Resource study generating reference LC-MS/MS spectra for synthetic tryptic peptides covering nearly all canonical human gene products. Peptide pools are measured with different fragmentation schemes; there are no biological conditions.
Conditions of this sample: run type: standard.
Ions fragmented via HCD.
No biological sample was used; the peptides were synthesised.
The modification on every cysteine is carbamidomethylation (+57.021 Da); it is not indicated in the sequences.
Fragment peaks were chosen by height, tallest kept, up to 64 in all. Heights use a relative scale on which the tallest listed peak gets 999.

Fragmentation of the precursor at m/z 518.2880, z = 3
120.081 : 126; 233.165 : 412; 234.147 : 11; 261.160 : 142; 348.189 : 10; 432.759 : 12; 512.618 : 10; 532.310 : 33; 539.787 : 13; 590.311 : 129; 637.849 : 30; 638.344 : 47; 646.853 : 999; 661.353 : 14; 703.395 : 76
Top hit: FILTRNFEALNSK
Conf.: 0.99
Calculated monoisotopic mass: 1551.8409 Da; Mass error: +0.8 ppm; Intensity explained: 99%; Observed mass: 1551.842 Da; Residues the ladder does not order: R5-F7, A9-L10, S12-K13
Ion assignments:
m/z 234.147: y2
m/z 348.189: y3
m/z 532.310: y5
m/z 661.353: y6
m/z 539.787: y9^2
m/z 590.311: y10^2
m/z 646.853: y11^2
m/z 703.395: y12^2
m/z 261.160: b2
m/z 637.849: y11-H2O^2
m/z 638.344: y11-NH3^2
m/z 233.165: a2
m/z 512.618: prec-NH3^3
m/z 120.081: imm. F